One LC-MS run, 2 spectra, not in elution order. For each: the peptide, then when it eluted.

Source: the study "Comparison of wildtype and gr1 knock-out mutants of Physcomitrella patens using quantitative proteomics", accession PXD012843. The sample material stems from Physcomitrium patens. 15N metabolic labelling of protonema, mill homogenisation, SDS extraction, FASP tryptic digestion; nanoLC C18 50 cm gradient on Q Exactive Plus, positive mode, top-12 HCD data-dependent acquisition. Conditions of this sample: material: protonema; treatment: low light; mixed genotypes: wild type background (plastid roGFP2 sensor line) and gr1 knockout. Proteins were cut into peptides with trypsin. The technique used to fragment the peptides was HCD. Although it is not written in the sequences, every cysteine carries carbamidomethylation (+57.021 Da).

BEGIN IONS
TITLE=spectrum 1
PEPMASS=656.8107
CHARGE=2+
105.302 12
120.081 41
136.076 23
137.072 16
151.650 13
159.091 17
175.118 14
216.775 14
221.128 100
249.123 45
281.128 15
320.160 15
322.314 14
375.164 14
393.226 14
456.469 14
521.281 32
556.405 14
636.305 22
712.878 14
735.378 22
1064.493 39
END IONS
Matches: {"TFAEEVN[+0.9840]QAFR": "95%"}
Peak assignments:
mz,ion
120.081,imm. F
175.118,y1
221.128,a2
249.123,b2
320.160,b3
393.226,y3
521.281,y4
636.305,y5
735.378,y6
1064.493,y9
tR = 112.8 min

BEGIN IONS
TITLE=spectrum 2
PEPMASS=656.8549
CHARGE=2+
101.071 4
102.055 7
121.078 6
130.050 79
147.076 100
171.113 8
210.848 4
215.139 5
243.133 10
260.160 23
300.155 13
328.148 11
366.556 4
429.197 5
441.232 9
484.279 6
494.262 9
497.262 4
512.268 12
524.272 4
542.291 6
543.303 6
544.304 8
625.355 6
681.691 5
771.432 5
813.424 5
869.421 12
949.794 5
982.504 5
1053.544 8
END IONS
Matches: {"IGELEPTELAIQ": "99%"}
Peak assignments:
mz,ion
101.071,imm. Q
102.055,imm. E
130.050,y1-NH3
147.076,y1
171.113,b2
243.133,y2-NH3
260.160,y2
300.155,b3
328.148,EPT internal
429.197,GELE internal
441.232,LEPT internal
512.268,PTELA internal
524.272,b5-H2O
542.291,b5
625.355,PTELAI internal
771.432,y7
869.421,b8
982.504,b9
1053.544,b10
tR = 159.8 min